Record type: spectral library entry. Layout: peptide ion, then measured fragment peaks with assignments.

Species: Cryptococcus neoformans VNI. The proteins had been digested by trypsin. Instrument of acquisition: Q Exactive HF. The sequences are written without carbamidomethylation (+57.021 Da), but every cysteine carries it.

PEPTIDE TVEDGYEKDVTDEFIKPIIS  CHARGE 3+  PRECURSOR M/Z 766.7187
60.045 0.08 "S immonium"
69.071 0.03
70.066 0.08 "P immonium"
72.081 0.24 "V immonium"
74.061 0.06 "a1+"
84.045 0.03 "E-H2O immonium"
84.081 0.07 "K-NH3 immonium"
86.097 1.00 "L/I immonium"
88.040 0.02 "y1-H2O+"
101.071 0.04
102.055 0.05 "E immonium"
106.050 0.42 "y1+"
116.071 0.05
120.081 0.15 "F immonium"
129.102 0.18
136.076 0.06 "Y immonium"
143.118 0.02
147.113 0.06
157.134 0.04
171.113 0.02
173.128 0.83 "a2+"
175.119 0.02
183.149 0.04 "internal-PI-CO"
185.129 0.03
199.181 0.03 "internal-II-CO"
201.123 0.48 "b2+"
211.144 0.06 "internal-PI"
215.139 0.02
217.082 0.03 "internal-TD"
219.134 0.13 "y2+"
227.175 0.03 "internal-II"
229.118 0.02 "internal-VE"
242.150 0.03
242.186 0.02 "internal-IK"
243.134 0.02
245.077 0.03 "internal-ED"
256.129 0.03
258.145 0.02 "internal-EK"
292.129 0.02
313.224 0.03
324.227 0.06 "internal-PII"
330.165 0.05 "b3+"
339.239 0.10 "internal-IKP"
341.219 0.02
367.235 0.02
375.202 0.06
377.219 0.03
403.197 0.08
429.270 0.14 "y4+"
445.193 0.03 "b4+"
452.323 0.13 "internal-IKPI"
478.265 0.02
480.320 0.02
488.251 0.03
506.262 0.03
515.294 0.02
519.224 0.02 "b9++"
554.761 0.02
557.366 0.09 "y5+"
565.409 0.02
670.449 0.07 "y6+"
712.478 0.02
715.067 0.02
817.519 0.02 "y7+"
Estimated confidence: 99%